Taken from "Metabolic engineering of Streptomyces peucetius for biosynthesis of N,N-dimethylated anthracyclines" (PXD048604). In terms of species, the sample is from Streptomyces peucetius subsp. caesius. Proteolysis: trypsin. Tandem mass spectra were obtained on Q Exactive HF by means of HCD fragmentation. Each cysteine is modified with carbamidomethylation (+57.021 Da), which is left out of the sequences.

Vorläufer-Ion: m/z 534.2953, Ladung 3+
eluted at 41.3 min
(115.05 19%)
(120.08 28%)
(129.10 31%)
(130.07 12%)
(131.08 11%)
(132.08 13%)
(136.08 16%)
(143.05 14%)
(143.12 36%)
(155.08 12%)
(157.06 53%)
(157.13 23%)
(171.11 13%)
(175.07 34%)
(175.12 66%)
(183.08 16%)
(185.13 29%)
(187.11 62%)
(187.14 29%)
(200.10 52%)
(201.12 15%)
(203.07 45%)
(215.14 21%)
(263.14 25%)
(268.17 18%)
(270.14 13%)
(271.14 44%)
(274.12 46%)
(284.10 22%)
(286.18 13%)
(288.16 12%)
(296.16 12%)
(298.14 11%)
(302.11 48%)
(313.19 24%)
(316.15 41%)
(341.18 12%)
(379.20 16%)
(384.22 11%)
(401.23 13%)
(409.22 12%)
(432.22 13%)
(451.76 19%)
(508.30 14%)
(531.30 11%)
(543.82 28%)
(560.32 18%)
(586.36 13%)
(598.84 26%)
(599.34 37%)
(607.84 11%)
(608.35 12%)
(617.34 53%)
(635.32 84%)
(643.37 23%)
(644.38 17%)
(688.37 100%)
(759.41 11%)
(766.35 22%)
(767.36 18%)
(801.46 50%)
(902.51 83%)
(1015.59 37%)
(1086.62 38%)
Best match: SDLAQALTIAGKQER
Confidence: near certain
Mods: none
Formula: C67H117N21O24
Monoisotopic mass: 1599.8580 Da
Explained intensity: 59%
Residues the ladder does not order: S1-D2, Q13-E14
Ions assigned: 175.12 y1 +R | 432.22 y3 +QE | 560.32 y4 +K | 617.34 y5 +G | 688.37 y6 +A | 801.46 y7 +I | 401.23 y7++ | 902.51 y8 +T | 451.76 y8++ | 1015.59 y9 +L | 508.30 y9++ | 1086.62 y10 +A | 543.82 y10++ | 607.84 y11++ +Q | 643.37 y12++ +A | 203.07 b2 +SD | 316.15 b3 +L | 598.84 y11-H2O++ | 599.34 y11-NH3++ | 298.14 b3-H2O | 175.07 a2 | 288.16 a3 | 157.13 LA-CO internal | 185.13 LA internal | 187.14 LT-CO internal | 200.10 AQ internal | 215.14 LT internal | 268.17 ALT-H2O internal | 271.14 AQA internal | 286.18 ALT internal | 313.19 LAQ internal | 384.22 LAQA internal | 608.35 y11++ 13C